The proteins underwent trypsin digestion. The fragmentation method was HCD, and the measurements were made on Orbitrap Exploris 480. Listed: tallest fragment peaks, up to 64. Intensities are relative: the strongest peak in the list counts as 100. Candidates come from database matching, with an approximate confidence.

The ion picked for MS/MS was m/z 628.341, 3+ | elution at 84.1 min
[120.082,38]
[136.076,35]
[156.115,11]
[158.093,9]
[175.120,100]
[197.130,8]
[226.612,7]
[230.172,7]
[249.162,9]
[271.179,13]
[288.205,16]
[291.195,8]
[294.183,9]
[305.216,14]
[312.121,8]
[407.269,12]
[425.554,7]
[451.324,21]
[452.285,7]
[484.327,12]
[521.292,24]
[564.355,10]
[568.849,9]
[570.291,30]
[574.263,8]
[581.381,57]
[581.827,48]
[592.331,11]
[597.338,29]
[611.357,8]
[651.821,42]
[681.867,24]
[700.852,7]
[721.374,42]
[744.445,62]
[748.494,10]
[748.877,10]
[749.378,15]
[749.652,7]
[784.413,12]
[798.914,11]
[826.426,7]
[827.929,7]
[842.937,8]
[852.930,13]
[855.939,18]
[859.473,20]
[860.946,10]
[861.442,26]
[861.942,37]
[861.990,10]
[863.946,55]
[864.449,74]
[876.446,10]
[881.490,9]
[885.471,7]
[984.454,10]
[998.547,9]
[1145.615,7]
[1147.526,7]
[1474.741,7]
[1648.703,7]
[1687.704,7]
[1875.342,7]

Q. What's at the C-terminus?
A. Arginine, written R.

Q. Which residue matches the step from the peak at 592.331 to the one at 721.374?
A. Gap of 129.043 observed, consistent with residue mass 129.043 for glutamate (E).

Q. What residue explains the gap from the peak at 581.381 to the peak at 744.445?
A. The residue matching the gap of 163.064 is tyrosine (Y), residue mass 163.063.

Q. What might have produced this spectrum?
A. (tmtpro)-SEAEFRDYPPVLR
Confidence in the match: high

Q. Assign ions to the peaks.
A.
120.082	imm F
136.076	imm Y
158.093	y1-NH3+
175.120	y1+
197.130	PV internal
271.179	y2-NH3+
288.205	y2+
291.195	y5++
294.183	PPV internal
305.216	whole tag
407.269	PPVL internal
484.327	y4+
521.292	b2+
564.355	y5-NH3+
570.291	b7++
581.381	y5+
581.827	y9++
592.331	b3+
651.821	b8++
681.867	y11++
721.374	b4+
744.445	y6+
748.877	b10++
749.378	b10++ isotope
859.473	y7+
998.547	y8-NH3+
1145.615	y9-NH3+
1474.741	y12-NH3+

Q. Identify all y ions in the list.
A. y1, y2, y4, y5, y6, y7, y9 and y11.